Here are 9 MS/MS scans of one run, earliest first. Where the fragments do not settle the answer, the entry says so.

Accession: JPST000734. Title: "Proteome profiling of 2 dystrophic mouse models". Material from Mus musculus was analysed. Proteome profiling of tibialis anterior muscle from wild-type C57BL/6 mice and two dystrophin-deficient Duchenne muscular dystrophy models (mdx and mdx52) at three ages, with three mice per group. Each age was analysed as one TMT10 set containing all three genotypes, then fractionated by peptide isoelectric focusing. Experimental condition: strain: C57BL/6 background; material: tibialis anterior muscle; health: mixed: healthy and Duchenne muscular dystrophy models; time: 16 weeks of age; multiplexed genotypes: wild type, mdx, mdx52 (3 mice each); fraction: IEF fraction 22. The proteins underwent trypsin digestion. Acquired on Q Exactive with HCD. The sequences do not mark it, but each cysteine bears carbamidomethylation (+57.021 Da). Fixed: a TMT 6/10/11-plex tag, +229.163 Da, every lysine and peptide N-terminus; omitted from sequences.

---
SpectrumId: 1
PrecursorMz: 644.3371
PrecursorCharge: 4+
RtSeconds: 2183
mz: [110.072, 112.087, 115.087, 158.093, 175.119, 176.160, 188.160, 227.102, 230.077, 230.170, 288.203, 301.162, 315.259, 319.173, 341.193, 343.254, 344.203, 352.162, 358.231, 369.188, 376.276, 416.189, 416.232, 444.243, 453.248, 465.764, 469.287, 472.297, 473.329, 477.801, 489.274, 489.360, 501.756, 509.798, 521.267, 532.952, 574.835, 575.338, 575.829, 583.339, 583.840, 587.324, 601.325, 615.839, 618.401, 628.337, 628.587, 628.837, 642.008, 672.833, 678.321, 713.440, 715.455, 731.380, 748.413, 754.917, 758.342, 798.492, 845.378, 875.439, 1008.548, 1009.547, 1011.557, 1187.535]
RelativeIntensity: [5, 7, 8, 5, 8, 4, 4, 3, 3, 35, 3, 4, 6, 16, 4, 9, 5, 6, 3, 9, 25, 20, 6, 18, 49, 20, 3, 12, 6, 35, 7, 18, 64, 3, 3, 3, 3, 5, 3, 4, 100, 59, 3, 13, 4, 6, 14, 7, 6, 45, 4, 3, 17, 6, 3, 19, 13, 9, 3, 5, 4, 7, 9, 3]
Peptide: LEDSGRN(deam)NLDPDRM(ox)PEIK (prob. 90%)
Explained intensity: 67%; Cleavages seen: 12 of 17; Source protein: Ecto-ADP-ribosyltransferase 3 (Art3, Q8R2G4); Residues the ladder does not order: S4-G5, N8-D10, P11-D12, R13-M14
Identified fragments: 583.84 y8-CH4SO^2+; 501.76 b7^2+; 587.32 b3; 672.83 b10^2+; 477.80 y6-CH4SO^2+; 230.17 whole tag; 376.28 y1; 416.19 int DSGR; 444.24 b6^2+; 489.36 y2; 715.46 y4; 628.59 precursor-CH4SO^4+ M+1; 615.84 y8^2+; 472.30 b2; 343.25 b1; 798.49 y5-CH4SO; 369.19 int PDR; 628.84 precursor-CH4SO^4+ M+2; 112.09 imm R-NH3; 731.38 b5; 628.34 precursor-CH4SO^4+; 315.26 a1; 301.16 int SGR; 618.40 y3; 509.80 y6^2+; 358.23 y4^2+

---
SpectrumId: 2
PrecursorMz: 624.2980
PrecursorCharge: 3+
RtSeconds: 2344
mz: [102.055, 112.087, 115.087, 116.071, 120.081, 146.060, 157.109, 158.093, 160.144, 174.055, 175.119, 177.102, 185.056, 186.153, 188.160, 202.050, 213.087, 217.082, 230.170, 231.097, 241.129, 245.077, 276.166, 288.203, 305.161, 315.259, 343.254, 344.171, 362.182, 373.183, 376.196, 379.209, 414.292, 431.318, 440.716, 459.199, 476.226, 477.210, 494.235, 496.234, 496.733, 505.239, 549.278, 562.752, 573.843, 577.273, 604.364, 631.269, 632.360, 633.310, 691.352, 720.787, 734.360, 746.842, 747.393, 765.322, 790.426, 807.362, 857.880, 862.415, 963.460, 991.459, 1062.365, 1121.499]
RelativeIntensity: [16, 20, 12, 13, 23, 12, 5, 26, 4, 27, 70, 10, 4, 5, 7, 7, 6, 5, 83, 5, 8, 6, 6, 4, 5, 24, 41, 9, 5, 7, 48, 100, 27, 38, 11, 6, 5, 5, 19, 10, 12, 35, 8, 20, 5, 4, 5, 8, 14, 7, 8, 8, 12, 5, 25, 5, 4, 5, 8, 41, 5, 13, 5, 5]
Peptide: IAW(diox)DDEETRDGFR (prob. 90%)
Explained intensity: 77%; Cleavages seen: 10 of 12; Source protein: Propionyl-CoA carboxylase alpha chain, mitochondrial (Pcca, Q91ZA3); Residues the ladder does not order: T8-R9, G11-F12
Identified fragments: 379.21 y3; 230.17 whole tag; 175.12 y1; 376.20 y6^2+; 862.42 b5; 343.25 b1; 505.24 y8^2+; 414.29 b2; 158.09 y1-NH3; 747.39 b4; 315.26 a1; 120.08 imm F; 562.75 y9^2+; 112.09 imm R-NH3; 494.24 y4; 102.06 imm E; 632.36 b3; 991.46 b6; 734.36 y6-NH3; 496.73 y8-H2O^2+ M+1; 440.72 y7^2+; 496.23 y8-H2O^2+; 720.79 y11-NH3^2+; 633.31 y5-NH3; 373.18 int TRD; 213.09 int ET-H2O; 245.08 int DE; 476.23 y4-H2O; 477.21 y4-NH3; 963.46 a6; 604.36 a3; 217.08 int DE-CO; 231.10 int ET; 746.84 b10^2+; 305.16 y2-NH3; 157.11 y1-H2O; 362.18 y3-NH3

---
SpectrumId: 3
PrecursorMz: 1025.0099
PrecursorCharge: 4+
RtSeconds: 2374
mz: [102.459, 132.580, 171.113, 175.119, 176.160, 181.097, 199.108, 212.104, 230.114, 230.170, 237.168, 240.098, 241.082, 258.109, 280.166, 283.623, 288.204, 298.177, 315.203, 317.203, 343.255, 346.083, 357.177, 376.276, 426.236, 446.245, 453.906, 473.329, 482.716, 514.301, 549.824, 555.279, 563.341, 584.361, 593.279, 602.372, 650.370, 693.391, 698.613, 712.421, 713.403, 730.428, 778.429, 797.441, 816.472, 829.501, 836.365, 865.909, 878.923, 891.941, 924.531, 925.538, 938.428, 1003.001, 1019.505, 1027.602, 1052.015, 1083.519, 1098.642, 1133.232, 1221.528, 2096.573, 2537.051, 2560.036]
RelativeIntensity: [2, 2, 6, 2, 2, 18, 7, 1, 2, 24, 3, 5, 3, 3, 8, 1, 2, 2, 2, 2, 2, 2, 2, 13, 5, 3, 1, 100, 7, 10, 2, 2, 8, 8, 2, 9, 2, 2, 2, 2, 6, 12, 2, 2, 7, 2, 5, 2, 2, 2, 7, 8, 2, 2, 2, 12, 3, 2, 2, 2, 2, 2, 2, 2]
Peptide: SEM(ox)ENQEQIEESKEQESSSGGSLAPTVQEPK as its M+1 isotope (prob. 90%)
Explained intensity: 76%; Cleavages seen: 13 of 30; Source protein: Protein disulfide-isomerase TMX3 (Tmx3, Q8BXZ1); Residues the ladder does not order: E4-N5, Q6-Q8, I9-E14, Q15-L23, P25-T26
Identified fragments: 473.33 y2; 230.17 whole tag; 181.10 int PT-H2O; 376.28 y1; 1027.60 y7; 730.43 y4; 514.30 y7^2+; 602.37 y3; 584.36 y3-H2O; 280.17 int PTV-H2O; 199.11 int PT; 713.40 y4-NH3; 171.11 int PT-CO; 240.10 int QE-H2O; 836.37 b5; 426.24 int PTVQ; 258.11 int QE; 446.25 b2; 237.17 y2^2+; 712.42 y4-H2O; 829.50 y5; 555.28 int PTVQE; 1098.64 y8; 593.28 b3; 230.11 int QE-CO; 549.82 y8^2+; 1083.52 b14^2+; 298.18 int PTV; 1221.53 b8; 357.18 int VQE; 317.20 b1

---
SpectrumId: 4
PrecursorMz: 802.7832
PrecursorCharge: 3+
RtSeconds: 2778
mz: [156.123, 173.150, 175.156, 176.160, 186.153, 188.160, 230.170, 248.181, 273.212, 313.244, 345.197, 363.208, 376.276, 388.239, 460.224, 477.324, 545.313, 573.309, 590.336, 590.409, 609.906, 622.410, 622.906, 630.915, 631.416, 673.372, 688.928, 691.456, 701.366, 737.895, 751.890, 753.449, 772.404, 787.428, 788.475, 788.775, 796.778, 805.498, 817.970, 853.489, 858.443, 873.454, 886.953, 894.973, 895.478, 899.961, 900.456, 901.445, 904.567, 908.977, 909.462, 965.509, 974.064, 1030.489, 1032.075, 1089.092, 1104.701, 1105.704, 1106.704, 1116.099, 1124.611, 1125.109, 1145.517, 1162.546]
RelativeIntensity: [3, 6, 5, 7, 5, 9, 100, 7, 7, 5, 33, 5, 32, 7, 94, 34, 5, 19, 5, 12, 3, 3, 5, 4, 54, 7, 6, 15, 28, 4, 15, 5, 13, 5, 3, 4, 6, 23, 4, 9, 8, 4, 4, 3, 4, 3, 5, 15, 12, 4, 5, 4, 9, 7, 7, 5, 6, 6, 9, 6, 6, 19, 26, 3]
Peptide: DDLQAEEDKVNTLTK (prob. 99%)
Explained intensity: 78%; Cleavages seen: 14 of 14; Residues the ladder does not order: none
Identified fragments: 230.17 whole tag; 460.22 b2; 631.42 y7^2+; 477.32 y2; 345.20 b1; 376.28 y1; 701.37 b4; 1145.52 b8; 805.50 y5; 573.31 b3; 901.45 b6; 691.46 y4; 751.89 b9^2+; 772.40 b5; 590.41 y3; 904.57 y6; 974.06 y13^2+; 853.49 y11^2+; 858.44 b11^2+; 673.37 a4; 1030.49 b7; 796.78 precursor-H2O^3+; 688.93 y8^2+; 753.45 y9^2+; 900.46 b12-NH3^2+; 622.91 y7-NH3^2+; 545.31 a3; 908.98 b12^2+; 817.97 y10^2+; 965.51 b13^2+; 873.45 a6; 788.48 y5-NH3; 899.96 b12-H2O^2+; 622.41 y7-H2O^2+

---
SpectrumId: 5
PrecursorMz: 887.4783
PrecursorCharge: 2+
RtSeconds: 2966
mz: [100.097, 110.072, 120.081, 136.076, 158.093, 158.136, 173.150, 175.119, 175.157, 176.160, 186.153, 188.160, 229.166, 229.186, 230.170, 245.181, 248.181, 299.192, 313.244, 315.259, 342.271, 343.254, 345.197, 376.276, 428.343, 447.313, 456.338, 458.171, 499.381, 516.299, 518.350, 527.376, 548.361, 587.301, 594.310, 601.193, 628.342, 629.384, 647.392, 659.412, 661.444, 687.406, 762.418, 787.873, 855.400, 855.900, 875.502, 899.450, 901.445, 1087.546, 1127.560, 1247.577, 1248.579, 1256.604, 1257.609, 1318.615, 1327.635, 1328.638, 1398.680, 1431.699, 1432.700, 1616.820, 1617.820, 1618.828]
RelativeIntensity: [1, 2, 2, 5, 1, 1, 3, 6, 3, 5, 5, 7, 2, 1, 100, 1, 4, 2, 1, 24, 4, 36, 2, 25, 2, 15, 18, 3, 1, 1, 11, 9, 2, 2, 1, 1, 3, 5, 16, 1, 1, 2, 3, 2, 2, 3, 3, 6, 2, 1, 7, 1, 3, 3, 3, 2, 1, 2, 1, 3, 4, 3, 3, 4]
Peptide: ILACD(-h2o)DLDEAAK (prob. 45%); alternatively ILACDD(-h2o)LDEAAK (prob. 45%)
Localization is not certain.
Source protein: Succinate--CoA ligase [ADP-forming] subunit beta, mitochondrial (Sucla2, Q9Z2I9)
Identified fragments for the first candidate: 230.17 whole tag; 343.25 b1; 376.28 y1; 315.26 a1; 456.34 b2; 647.39 y4; 447.31 y2; 518.35 y3; 527.38 b3; 1127.56 b8; 899.45 b6; 629.38 y4-H2O; 1432.70 y11 M+1; 875.50 y6; 1257.61 b9 M+1; 1431.70 y11; 1256.60 b9; 762.42 y5; 428.34 a2; 1318.62 y10; 687.41 b4; 1247.58 y9; 1327.64 b10; 1087.55 y8; 659.41 a4; 499.38 a3; 1398.68 b11

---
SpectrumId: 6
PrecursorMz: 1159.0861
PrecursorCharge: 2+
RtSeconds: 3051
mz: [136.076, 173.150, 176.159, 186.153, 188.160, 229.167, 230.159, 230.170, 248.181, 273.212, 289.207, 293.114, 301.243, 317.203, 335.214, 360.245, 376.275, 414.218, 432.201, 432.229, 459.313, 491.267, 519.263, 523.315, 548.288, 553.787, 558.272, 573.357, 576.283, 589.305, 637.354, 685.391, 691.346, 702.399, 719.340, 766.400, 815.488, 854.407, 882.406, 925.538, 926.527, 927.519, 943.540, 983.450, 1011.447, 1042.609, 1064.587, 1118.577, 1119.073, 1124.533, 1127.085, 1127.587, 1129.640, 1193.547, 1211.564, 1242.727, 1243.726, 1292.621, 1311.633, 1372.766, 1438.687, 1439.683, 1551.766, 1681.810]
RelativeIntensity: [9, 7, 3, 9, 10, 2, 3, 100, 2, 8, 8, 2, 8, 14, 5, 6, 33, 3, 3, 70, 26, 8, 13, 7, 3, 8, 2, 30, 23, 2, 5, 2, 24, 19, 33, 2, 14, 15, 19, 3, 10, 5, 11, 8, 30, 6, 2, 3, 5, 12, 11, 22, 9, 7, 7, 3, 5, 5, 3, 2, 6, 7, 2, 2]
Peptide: SDSGE(me)YELSVQIENM(ox)K (prob. 90%)
Explained intensity: 84%; Cleavages seen: 14 of 15; Source protein: Myosin-binding protein C, fast-type (Mybpc2, Q5XKE0); Residues the ladder does not order: V10-Q11
Identified fragments: 230.17 whole tag; 432.23 b2; 376.28 y1; 719.34 b5; 573.36 y3-CH4SO; 1011.45 b7; 459.31 y2-CH4SO; 691.35 a5; 576.28 b4; 1127.59 precursor-CH4SO^2+ M+1; 702.40 y4-CH4SO; 882.41 b6; 854.41 a6; 317.20 b1; 815.49 y5-CH4SO; 519.26 b3; 1124.53 b8; 1127.09 precursor-CH4SO^2+; 943.54 y6-CH4SO; 1129.64 y8-CH4SO; 136.08 imm Y; 983.45 a7; 289.21 a1; 491.27 a3; 523.32 y2; 1193.55 b9-H2O; 1211.56 b9; 1439.68 b11 M+1; 1042.61 y7-CH4SO; 1438.69 b11; 1292.62 b10-H2O; 637.35 y3; 414.22 b2-H2O; 548.29 a4; 1242.73 y9-CH4SO; 558.27 b4-H2O; 1551.77 b12; 766.40 y4; 293.11 int YE

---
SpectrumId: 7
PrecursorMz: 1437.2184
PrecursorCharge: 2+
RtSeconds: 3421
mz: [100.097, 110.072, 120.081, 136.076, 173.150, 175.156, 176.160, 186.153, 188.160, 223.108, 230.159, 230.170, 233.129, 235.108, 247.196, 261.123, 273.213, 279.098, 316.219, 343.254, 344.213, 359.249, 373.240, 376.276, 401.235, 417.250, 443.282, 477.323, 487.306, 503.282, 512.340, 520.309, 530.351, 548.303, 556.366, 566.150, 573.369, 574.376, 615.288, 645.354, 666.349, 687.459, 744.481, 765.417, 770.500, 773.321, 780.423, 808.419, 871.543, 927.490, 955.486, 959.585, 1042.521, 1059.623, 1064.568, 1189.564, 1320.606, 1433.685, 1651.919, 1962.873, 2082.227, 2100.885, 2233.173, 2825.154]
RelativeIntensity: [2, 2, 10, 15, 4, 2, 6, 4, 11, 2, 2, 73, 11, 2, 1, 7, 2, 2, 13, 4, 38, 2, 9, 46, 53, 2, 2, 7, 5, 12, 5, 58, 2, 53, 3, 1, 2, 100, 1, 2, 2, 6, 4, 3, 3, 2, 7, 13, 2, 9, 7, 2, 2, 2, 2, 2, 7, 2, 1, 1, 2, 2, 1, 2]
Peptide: NGFPYFSYDLGSGDTSTM(ox)IPTK as its M+1 isotope (prob. 99%)
Explained intensity: 85%; Cleavages seen: 13 of 21; Source protein: Laminin subunit alpha-2 (Lama2, Q60675); Residues the ladder does not order: Y8-D9, G11-M18
Identified fragments: 574.38 y3; 230.17 whole tag; 520.31 a3; 401.24 b2; 548.30 b3; 376.28 y1; 344.21 b1; 136.08 imm Y; 808.42 b5; 316.22 a1; 233.13 int PY-CO; 120.08 imm F; 373.24 a2; 927.49 a6; 955.49 b6; 477.32 y2; 261.12 int PY; 1320.61 b9; 780.42 a5; 687.46 y4; 556.37 y3-H2O; 770.50 y5-CH4SO; 645.35 b4; 1059.62 y8-CH4SO; 359.25 y1-NH3; 279.10 int YD; 1433.69 b10; 1042.52 b7; 235.11 int FS; 871.54 y6-CH4SO

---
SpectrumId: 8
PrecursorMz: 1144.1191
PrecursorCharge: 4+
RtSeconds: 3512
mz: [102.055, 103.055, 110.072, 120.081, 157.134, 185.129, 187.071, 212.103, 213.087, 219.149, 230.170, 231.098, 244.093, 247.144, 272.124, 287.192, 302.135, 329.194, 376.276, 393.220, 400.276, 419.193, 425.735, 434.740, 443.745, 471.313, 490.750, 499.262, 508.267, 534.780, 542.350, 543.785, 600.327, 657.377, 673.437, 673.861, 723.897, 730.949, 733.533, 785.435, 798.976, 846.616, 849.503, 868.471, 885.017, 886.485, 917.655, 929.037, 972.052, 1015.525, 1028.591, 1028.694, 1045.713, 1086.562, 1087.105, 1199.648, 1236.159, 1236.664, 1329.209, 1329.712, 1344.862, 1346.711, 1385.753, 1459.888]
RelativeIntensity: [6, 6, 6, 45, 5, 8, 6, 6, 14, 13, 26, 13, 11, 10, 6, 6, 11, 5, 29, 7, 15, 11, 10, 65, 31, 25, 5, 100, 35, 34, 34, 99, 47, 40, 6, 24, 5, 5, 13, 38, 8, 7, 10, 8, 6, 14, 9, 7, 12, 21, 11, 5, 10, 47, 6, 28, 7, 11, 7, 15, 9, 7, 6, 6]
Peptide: GLAADQTEALFVGDAILSVNGEDLSSATHDEAVQALKK as its M+2 isotope (prob. 98%)
Explained intensity: 56%; Cleavages seen: 26 of 37; Source protein: Alpha-1-syntrophin (Snta1, Q61234); Residues the ladder does not order: V12-I16, S18-V19, N20-D23, E31-V33
Identified fragments: 1086.56 b9; 120.08 imm F; 657.38 b5; 785.44 b6; 542.35 b4; 376.28 y1; 1199.65 b10; 230.17 whole tag; 471.31 b3; 1015.53 b8; 1329.71 y21^2+ M+1; 400.28 b2; 886.49 b7; 213.09 int TE-H2O; 219.15 int FV-CO; 231.10 int TE; 733.53 y2; 972.05 y14^2+; 244.09 int DQ; 419.19 int FVGD; 1236.66 y19^2+ M+1; 302.14 int TEA; 1028.59 y15^2+; 247.14 int FV; 849.50 y11^2+; 1045.71 y5; 917.66 y4; 1344.86 y8; 798.98 y10^2+; 868.47 b7-H2O; 185.13 int LA; 846.62 y3; 1329.21 y21^2+; 1346.71 b11; 1236.16 y19^2+; 287.19 b1; 885.02 y12^2+; 110.07 imm H; 272.12 int VGD; 102.06 imm E; 1385.75 y22^2+; 187.07 int AD; 1459.89 y9; 157.13 int LA-CO; 1028.69 y5-NH3

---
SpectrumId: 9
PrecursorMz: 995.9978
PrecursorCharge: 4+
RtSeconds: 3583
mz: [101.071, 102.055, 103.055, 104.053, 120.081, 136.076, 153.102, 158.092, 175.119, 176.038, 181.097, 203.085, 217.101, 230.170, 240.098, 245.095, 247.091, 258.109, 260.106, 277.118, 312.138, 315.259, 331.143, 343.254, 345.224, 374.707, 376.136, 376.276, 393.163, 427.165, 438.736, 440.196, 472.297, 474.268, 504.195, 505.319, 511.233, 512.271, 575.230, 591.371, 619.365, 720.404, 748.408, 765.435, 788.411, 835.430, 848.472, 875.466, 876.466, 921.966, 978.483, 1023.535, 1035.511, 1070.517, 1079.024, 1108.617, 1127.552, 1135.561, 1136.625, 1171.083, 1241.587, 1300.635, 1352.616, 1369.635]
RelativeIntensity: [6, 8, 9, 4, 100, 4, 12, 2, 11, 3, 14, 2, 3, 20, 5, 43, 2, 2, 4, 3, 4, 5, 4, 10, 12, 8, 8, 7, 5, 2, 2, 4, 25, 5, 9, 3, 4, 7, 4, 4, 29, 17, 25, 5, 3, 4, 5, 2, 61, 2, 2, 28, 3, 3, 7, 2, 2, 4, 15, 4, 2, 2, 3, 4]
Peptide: IEFEQFLPM(ox)MQAISNNKDQGGYEDFVEGLR as its M+1 isotope (prob. 75%); alternatively IEFEQFLPMM(ox)QAISNNKDQGGYEDFVEGLR as its M+1 isotope (prob. 15%); alternatively IEFEQFLP(ox)MMQAISNNKDQGGYEDFVEGLR as its M+1 isotope (prob. 10%)
Localization is not certain.
Source protein: Myosin light chain 1/3, skeletal muscle isoform (Myl1, P05977)
Identified fragments for the first candidate: 120.08 imm F; 876.47 b5; 245.10 int PM(ox); 619.37 b3; 1023.54 b6; 472.30 b2; 748.41 b4; 230.17 whole tag; 720.40 y6; 1136.63 b7; 345.22 y3; 175.12 y1; 343.25 b1; 504.20 int PM(ox)MQ; 102.06 imm E; 376.14 int PM(ox)M; 1079.02 y17^2+; 101.07 imm Q; 848.47 a5; 315.26 a1; 240.10 int EQ-H2O; 474.27 y4; 835.43 y7; 136.08 imm Y; 260.11 int MQ; 591.37 a3; 331.14 int MQA; 575.23 int PM(ox)MQA; 1135.56 y18^2+; 104.05 imm M; 1171.08 y19^2+; 1369.64 y12; 277.12 int EF; 217.10 int PM(ox)-CO; 1352.62 y12-NH3; 1035.51 y16^2+; 1070.52 y17-NH3^2+; 158.09 y1-NH3; 1241.59 y11; 258.11 int EQ; 978.48 y15^2+; 1108.62 a7; 1300.64 y21^2+